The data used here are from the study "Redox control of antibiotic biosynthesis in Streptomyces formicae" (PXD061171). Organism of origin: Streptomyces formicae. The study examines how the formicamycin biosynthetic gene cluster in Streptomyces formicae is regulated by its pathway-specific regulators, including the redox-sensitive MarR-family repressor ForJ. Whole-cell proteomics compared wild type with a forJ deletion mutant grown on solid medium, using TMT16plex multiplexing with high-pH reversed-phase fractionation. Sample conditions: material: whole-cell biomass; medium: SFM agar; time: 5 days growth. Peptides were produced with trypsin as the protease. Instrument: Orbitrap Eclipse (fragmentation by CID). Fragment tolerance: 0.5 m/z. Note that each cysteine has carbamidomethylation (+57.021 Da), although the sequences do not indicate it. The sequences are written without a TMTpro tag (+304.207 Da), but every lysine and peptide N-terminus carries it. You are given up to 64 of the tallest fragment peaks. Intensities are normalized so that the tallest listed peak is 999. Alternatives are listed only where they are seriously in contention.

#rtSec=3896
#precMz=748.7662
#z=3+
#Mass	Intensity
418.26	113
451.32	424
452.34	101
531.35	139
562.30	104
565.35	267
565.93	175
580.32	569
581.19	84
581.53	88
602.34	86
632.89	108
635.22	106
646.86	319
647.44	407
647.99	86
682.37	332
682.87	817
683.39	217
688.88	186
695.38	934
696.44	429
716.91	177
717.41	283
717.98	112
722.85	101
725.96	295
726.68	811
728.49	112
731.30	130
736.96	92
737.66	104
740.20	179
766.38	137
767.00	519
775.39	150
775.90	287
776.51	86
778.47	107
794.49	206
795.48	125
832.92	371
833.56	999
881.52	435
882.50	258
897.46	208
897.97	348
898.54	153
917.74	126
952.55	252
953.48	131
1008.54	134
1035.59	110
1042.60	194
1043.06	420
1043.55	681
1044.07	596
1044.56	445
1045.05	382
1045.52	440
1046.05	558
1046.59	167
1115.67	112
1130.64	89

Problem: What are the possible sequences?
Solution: RVIGLTGQYASVDEK
Est. probability: 0.99

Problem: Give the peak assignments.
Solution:
  451.32 y(1)
  580.32 y(2)
  695.38 y(3)
  794.49 y(4)
  881.52 y(5)
  952.55 y(6)
  1115.67 y(7)
  565.35 b(8)(2+)
  646.86 b(9)(2+)
  682.87 b(10)(2+)
  725.96 b(11)(2+)
  775.39 b(12)(2+)
  832.92 b(13)(2+)
  897.97 b(14)(2+)
  562.30 y(2)-H2O
  452.34 y(1) isotope
  581.19 y(2) isotope
  696.44 y(3) isotope
  795.48 y(4) isotope
  882.50 y(5) isotope
  953.48 y(6) isotope

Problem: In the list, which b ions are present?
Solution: b8, b9, b10, b11, b12, b13 and b14.

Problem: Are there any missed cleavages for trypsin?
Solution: 1, C-terminal to R1.